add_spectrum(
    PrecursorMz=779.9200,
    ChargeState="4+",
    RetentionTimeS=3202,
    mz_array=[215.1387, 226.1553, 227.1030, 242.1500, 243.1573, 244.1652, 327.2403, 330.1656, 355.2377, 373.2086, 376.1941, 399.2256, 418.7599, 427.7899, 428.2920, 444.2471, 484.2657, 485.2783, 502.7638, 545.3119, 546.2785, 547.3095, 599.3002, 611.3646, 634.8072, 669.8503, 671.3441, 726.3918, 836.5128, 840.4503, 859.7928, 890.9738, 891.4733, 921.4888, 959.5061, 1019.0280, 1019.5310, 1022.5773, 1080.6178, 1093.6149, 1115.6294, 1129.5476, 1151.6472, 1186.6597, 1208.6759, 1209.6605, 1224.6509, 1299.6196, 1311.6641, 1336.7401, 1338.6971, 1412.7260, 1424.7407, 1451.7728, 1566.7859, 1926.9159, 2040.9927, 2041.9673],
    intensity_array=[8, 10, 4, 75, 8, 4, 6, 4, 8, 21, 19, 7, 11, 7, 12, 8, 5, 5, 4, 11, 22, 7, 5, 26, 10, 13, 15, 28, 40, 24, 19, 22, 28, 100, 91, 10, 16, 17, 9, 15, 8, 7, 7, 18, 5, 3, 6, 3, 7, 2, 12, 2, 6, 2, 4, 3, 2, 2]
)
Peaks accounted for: [(244.17, "y2"), (611.36, "y5"), (836.51, "y7"), (418.76, "y7++"), (1022.58, "y9"), (1093.61, "y10"), (547.31, "y10++"), (1224.65, "y11"), (1338.70, "y12"), (669.85, "y12++"), (1451.77, "y13"), (726.39, "y13++"), (840.45, "y15++"), (890.97, "y16++"), (1019.03, "y19++"), (921.49, "y26+++"), (242.15, "b3"), (355.24, "b4"), (484.27, "b10++"), (1080.62, "b11"), (1151.65, "b12"), (1208.68, "b13"), (1336.74, "b14"), (226.16, "y2-H2O"), (327.24, "a4"), (215.14, "int(TL)"), (227.10, "int(EP)"), (330.17, "int(TLD)"), (399.23, "int(VLGE)"), (891.47, "y16++ isotope"), (1019.53, "y19++ isotope")]
Possible peptides:
1. AAVLGENGRVLAGQTLDINMAGEPKPNRPK	0.99
PTMs: none | Elemental formula: C133H226N42O42S | Explained intensity: 62% | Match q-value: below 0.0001 | Taxon: Mus musculus | Observed mass: 3115.651 Da | Stretches of unproven order: A1-V3, G5-V10, L16-D17, G22-E23, P24-K25, P26-R28, P29-K30

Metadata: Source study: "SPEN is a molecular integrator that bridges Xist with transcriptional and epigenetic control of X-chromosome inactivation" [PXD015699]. Origin (species): Mus musculus. Experimental condition: material: nuclear extract; extract: GFP-trap immunoprecipitate. The digest was prepared with trypsin. The spectra come from Q Exactive HF-X, and fragmentation was by HCD.